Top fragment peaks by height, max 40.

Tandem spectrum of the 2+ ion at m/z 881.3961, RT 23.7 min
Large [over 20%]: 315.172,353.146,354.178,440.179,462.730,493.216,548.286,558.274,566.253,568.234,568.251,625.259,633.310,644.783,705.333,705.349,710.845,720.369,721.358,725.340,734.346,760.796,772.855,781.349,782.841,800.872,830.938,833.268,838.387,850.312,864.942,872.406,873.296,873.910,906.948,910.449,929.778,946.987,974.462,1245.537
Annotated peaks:
m/z 315.172: b4
m/z 353.146: y4
m/z 354.178: b5-H2O
m/z 440.179: y5
m/z 558.274: b7-H2O
m/z 568.234: y7
m/z 625.259: y8
m/z 633.310: b8
m/z 705.333: b17 2+
m/z 725.340: b18-NH3 2+
m/z 781.349: y19 2+
m/z 872.406: p-H2O 2+
Best match: SLGGGFGGGSRGFGGASGGGY
Confidence: strong
Alternatives: none
Chemical formula: C75H108N24O26
Mass error: -5.1 ppm
From protein: Keratin, type I cytoskeletal 9 (KRT9, P35527)
Location: 85-105
Precursor neutral mass: 1760.778 Da
Order not shown by the fragments: S1-L2, G5-G8, G9-F13, G15-A16, G18-Y21

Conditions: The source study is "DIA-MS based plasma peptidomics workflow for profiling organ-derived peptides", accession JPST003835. The sample was prepared from Mus musculus. The sample: material: plasma; extract: endogenous peptide extract. These peptides were analyzed without prior protease digestion. Acquisition instrument: timsTOF HT.